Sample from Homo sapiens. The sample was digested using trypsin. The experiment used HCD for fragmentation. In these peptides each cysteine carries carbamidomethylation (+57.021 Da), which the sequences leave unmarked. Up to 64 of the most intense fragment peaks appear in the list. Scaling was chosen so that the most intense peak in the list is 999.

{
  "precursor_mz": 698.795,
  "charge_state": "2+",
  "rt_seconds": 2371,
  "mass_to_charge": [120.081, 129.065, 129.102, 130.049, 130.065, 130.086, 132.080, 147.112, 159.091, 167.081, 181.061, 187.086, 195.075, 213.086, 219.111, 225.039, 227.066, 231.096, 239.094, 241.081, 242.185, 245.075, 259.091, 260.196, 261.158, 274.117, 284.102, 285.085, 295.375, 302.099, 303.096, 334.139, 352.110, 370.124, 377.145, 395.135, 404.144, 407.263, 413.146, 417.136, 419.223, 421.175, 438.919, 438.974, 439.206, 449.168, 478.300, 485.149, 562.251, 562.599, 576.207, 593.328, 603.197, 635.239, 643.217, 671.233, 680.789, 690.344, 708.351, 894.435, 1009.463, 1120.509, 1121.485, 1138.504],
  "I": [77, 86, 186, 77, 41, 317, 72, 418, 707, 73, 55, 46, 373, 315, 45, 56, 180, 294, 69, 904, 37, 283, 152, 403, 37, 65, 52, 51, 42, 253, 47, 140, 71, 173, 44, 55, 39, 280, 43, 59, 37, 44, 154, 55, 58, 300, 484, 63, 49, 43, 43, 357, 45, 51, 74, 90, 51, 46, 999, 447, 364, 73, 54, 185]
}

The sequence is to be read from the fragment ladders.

Precursor m/z 698.795, charge 2+, neutral mass 1395.575 Da.

y ions: C-terminus first, starting mass water plus a proton (19.018):
y1 147.112: +128.094 = K
y2 260.196: +113.084 = L/I
y3 407.263: +147.067 = F
y4 478.300: +71.037 = A
y5 593.328: +115.028 = D
y6 708.351: +115.023 = D
y7 894.435: +186.084 = W
y8 1009.463: +115.028 = D
y9 1138.504: +129.041 = E
MH+ exceeds the last y ion by 258.08, corresponding to a mass that would fit E + E

From these steps alone: (258.08 Da)EDWDDAFLK. L = Leu or Ile.

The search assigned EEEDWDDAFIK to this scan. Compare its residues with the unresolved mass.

258.08: EE, 258.085 by calculation
Whole peptide: calculated 1395.583 Da, measured 1395.575.

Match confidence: 99%
Assignments: 120.081 is immonium F | 129.102 is y1-H2O | 130.086 is y1-NH3 | 147.112 is y1 | 159.091 is immonium W | 219.111 is int(AF) | 227.066 is int(ED-H2O) | 231.096 is a2 | 241.081 is b2-H2O | 242.185 is y2-H2O | 245.075 is int(ED) | 259.091 is b2 | 260.196 is y2 | 261.158 is int(FI) | 302.099 is int(DDA) | 334.139 is int(DAF) | 370.124 is b3-H2O | 407.263 is y3 | 417.136 is int(DWD) | 439.206 is y7-NH3²⁺ | 449.168 is int(DDAF) | 478.300 is y4 | 485.149 is b4-H2O | 593.328 is y5 | 671.233 is b5-H2O | 690.344 is y6-H2O | 708.351 is y6 | 894.435 is y7 | 1009.463 is y8 | 1121.485 is y9-NH3 | 1138.504 is y9